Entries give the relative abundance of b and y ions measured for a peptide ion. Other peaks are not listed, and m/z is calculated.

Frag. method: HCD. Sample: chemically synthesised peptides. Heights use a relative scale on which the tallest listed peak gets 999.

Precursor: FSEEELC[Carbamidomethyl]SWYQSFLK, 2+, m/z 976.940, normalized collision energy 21
m/z 147.113 intensiteit 177 y(1)+
m/z 235.108 intensiteit 96 b(2)+
m/z 260.197 intensiteit 232 y(2)+
m/z 364.150 intensiteit 111 b(3)+
m/z 407.265 intensiteit 181 y(3)+
m/z 493.193 intensiteit 235 b(4)+
m/z 494.297 intensiteit 459 y(4)+
m/z 622.235 intensiteit 221 b(5)+
m/z 622.356 intensiteit 295 y(5)+
m/z 735.320 intensiteit 423 b(6)+
m/z 785.419 intensiteit 515 y(6)+
m/z 859.890 intensiteit 124 y(13)++
m/z 895.350 intensiteit 329 b(7)+
m/z 903.406 intensiteit 62 y(14)++
m/z 971.499 intensiteit 324 y(7)+
m/z 1058.531 intensiteit 819 y(8)+
m/z 1168.462 intensiteit 129 b(9)+
m/z 1218.561 intensiteit 999 y(9)+
m/z 1331.645 intensiteit 422 y(10)+
m/z 1459.583 intensiteit 113 b(11)+
m/z 1460.688 intensiteit 240 y(11)+
m/z 1546.615 intensiteit 82 b(12)+
m/z 1589.730 intensiteit 101 y(12)+
m/z 1806.768 intensiteit 62 b(14)+

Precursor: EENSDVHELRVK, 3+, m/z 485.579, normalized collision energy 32
m/z 147.113 intensiteit 270 y(1)+
m/z 259.092 intensiteit 65 b(2)+
m/z 391.238 intensiteit 660 y(6)++
m/z 440.772 intensiteit 669 y(7)++
m/z 498.285 intensiteit 340 y(8)++
m/z 515.366 intensiteit 252 y(4)+
m/z 541.801 intensiteit 816 y(9)++
m/z 598.823 intensiteit 999 y(10)++
m/z 644.409 intensiteit 471 y(5)+
m/z 663.344 intensiteit 104 y(11)++
m/z 781.468 intensiteit 387 y(6)+
m/z 995.563 intensiteit 87 y(8)+

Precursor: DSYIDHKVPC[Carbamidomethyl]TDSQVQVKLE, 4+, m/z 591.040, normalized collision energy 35
m/z 148.060 intensiteit 999 y(1)+
m/z 203.066 intensiteit 336 b(2)+
m/z 261.145 intensiteit 258 y(2)+
m/z 308.687 intensiteit 34 y(5)++
m/z 358.221 intensiteit 19 y(6)++
m/z 366.130 intensiteit 85 b(3)+
m/z 389.239 intensiteit 319 y(3)+
m/z 479.735 intensiteit 15 b(8)++
m/z 488.308 intensiteit 276 y(4)+
m/z 616.366 intensiteit 234 y(5)+
m/z 658.801 intensiteit 51 b(11)++
m/z 715.435 intensiteit 81 y(6)+
m/z 716.314 intensiteit 102 b(12)++
m/z 759.830 intensiteit 152 b(13)++
m/z 823.859 intensiteit 129 b(14)++
m/z 859.394 intensiteit 44 b(7)+
m/z 958.463 intensiteit 103 b(8)+

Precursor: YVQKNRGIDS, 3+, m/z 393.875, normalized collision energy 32
m/z 106.050 intensiteit 999 y(1)+
m/z 221.077 intensiteit 357 y(2)+
m/z 263.139 intensiteit 244 b(2)+
m/z 391.198 intensiteit 56 b(3)+
m/z 395.214 intensiteit 149 y(7)++
m/z 395.222 intensiteit 149 b(6)++
m/z 423.733 intensiteit 177 b(7)++
m/z 459.244 intensiteit 94 y(8)++
m/z 508.778 intensiteit 145 y(9)++
m/z 661.326 intensiteit 396 y(6)+
m/z 789.421 intensiteit 537 y(7)+
m/z 917.480 intensiteit 90 y(8)+

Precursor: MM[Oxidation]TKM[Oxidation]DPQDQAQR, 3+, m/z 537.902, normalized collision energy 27
m/z 175.119 intensiteit 62 y(1)+
m/z 251.640 intensiteit 9 y(4)++
m/z 279.083 intensiteit 183 b(2)+
m/z 303.178 intensiteit 55 y(2)+
m/z 309.154 intensiteit 17 y(5)++
m/z 373.183 intensiteit 13 y(6)++
m/z 374.215 intensiteit 220 y(3)+
m/z 380.131 intensiteit 31 b(3)+
m/z 385.648 intensiteit 179 b(6)++
m/z 421.709 intensiteit 999 y(7)++
m/z 434.174 intensiteit 85 b(7)++
m/z 479.223 intensiteit 18 y(8)++
m/z 498.203 intensiteit 144 b(8)++
m/z 502.273 intensiteit 287 y(4)+
m/z 508.226 intensiteit 15 b(4)+
m/z 555.717 intensiteit 145 b(9)++
m/z 616.788 intensiteit 127 y(10)++
m/z 617.300 intensiteit 680 y(5)+
m/z 619.746 intensiteit 41 b(10)++
m/z 655.261 intensiteit 49 b(5)+
m/z 655.265 intensiteit 49 b(11)++
m/z 667.312 intensiteit 668 y(11)++
m/z 719.294 intensiteit 13 b(12)++
m/z 740.830 intensiteit 395 y(12)++
m/z 745.359 intensiteit 109 y(6)+
m/z 770.288 intensiteit 442 b(6)+
m/z 842.411 intensiteit 200 y(7)+
m/z 957.438 intensiteit 17 y(8)+
m/z 995.399 intensiteit 16 b(8)+
m/z 1104.474 intensiteit 18 y(9)+

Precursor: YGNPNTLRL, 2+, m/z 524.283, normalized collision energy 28
m/z 132.102 intensiteit 15 y(1)+
m/z 221.092 intensiteit 201 b(2)+
m/z 288.203 intensiteit 58 y(2)+
m/z 335.135 intensiteit 230 b(3)+
m/z 357.219 intensiteit 280 y(6)++
m/z 401.287 intensiteit 38 y(3)+
m/z 414.240 intensiteit 107 y(7)++
m/z 432.188 intensiteit 12 b(4)+
m/z 458.735 intensiteit 22 b(8)++
m/z 502.335 intensiteit 70 y(4)+
m/z 616.378 intensiteit 85 y(5)+
m/z 647.278 intensiteit 4 b(6)+
m/z 713.430 intensiteit 999 y(6)+
m/z 827.473 intensiteit 124 y(7)+
m/z 884.495 intensiteit 216 y(8)+
m/z 916.464 intensiteit 5 b(8)+

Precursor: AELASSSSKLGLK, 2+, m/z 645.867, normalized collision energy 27
m/z 147.113 intensiteit 119 y(1)+
m/z 201.087 intensiteit 605 b(2)+
m/z 260.197 intensiteit 28 y(2)+
m/z 314.171 intensiteit 604 b(3)+
m/z 317.218 intensiteit 103 y(3)+
m/z 385.208 intensiteit 222 b(4)+
m/z 430.302 intensiteit 73 y(4)+
m/z 453.766 intensiteit 82 y(9)++
m/z 472.240 intensiteit 56 b(5)+
m/z 489.285 intensiteit 312 y(10)++
m/z 545.827 intensiteit 999 y(11)++
m/z 558.397 intensiteit 35 y(5)+
m/z 559.272 intensiteit 18 b(6)+
m/z 610.348 intensiteit 152 y(12)++
m/z 732.461 intensiteit 199 y(7)+
m/z 733.336 intensiteit 10 b(8)+
m/z 819.493 intensiteit 338 y(8)+
m/z 861.431 intensiteit 13 b(9)+
m/z 906.525 intensiteit 877 y(9)+
m/z 974.515 intensiteit 43 b(10)+
m/z 977.563 intensiteit 675 y(10)+
m/z 1031.537 intensiteit 45 b(11)+
m/z 1090.647 intensiteit 234 y(11)+
m/z 1144.621 intensiteit 72 b(12)+